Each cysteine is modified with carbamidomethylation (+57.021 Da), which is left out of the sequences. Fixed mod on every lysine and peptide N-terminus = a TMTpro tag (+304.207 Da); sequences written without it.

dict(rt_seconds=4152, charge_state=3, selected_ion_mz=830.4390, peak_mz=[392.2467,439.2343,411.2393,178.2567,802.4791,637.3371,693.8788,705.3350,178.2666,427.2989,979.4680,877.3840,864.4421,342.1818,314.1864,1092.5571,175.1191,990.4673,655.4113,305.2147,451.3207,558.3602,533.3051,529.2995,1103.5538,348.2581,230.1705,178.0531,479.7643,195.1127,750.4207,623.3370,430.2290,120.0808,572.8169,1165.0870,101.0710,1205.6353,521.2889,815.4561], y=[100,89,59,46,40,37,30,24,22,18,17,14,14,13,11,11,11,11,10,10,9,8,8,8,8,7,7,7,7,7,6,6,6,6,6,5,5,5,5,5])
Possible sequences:
  RTHCVVSELIIGN(deam)GYYFR (very strong)
Mods: deamidation on N13; Mass error: +3.8 ppm; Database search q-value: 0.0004; Protein match: Myosin-binding protein C, cardiac-type (Mybpc3, O70468); Location: 1117-1134; Precursor neutral mass: 2488.295 Da
Fragment assignments: {"immonium F": 120.0808, "y1": 175.1191, "intact tag": 305.2147, "b4 2+": 430.2290, "b5 2+": 479.7643, "b6 2+": 529.2995, "b7 2+": 572.8169, "b8 2+": 637.3371, "b9 2+": 693.8788, "y5": 705.3350, "b10 2+": 750.4207, "y7": 877.3840, "y8": 990.4673, "y9": 1103.5538}

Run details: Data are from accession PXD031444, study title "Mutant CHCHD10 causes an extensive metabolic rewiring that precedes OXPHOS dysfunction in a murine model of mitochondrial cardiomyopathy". The analysed material came from Mus musculus. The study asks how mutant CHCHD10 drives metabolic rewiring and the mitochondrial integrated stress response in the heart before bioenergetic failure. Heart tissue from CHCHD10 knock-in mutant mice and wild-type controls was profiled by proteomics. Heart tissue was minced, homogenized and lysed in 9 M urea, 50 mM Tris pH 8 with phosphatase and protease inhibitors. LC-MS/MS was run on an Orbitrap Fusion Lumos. The sample: material: heart. The digestion used trypsin. Data were collected with HCD fragmentation on Orbitrap Fusion Lumos.